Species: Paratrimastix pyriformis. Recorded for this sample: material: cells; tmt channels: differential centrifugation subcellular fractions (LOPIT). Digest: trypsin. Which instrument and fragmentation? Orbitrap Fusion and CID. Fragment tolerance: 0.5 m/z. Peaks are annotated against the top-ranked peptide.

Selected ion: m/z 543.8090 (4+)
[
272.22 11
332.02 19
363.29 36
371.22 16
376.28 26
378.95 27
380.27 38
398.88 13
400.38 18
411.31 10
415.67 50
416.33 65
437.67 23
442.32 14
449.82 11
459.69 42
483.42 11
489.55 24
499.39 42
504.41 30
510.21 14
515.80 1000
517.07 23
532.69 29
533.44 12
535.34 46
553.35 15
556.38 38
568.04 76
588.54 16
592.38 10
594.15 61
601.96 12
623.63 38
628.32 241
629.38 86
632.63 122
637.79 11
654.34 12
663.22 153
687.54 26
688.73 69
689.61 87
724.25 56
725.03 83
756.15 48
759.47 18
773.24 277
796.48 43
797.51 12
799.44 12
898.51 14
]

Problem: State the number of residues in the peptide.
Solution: 17 amino acid residues.

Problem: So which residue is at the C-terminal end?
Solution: R (arginine).

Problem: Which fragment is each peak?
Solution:
515.80 y13^3
773.24 y13^2
628.32 b4
632.63 y10^2
629.38 b4 iso1
568.04 y9^2
756.15 b12^2
796.48 b6
687.54 b11^2
797.51 b6 iso1

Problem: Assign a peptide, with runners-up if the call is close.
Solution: (tmt)-GLDIPAIEHVVHYQVPR
Est. probability: 0.99

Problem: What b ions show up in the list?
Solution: b4, b6, b11 and b12.

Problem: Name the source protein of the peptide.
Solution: ATP-dependent RNA helicase (PAPYR_8558, A0ABQ8UAC5), residues 641 to 657.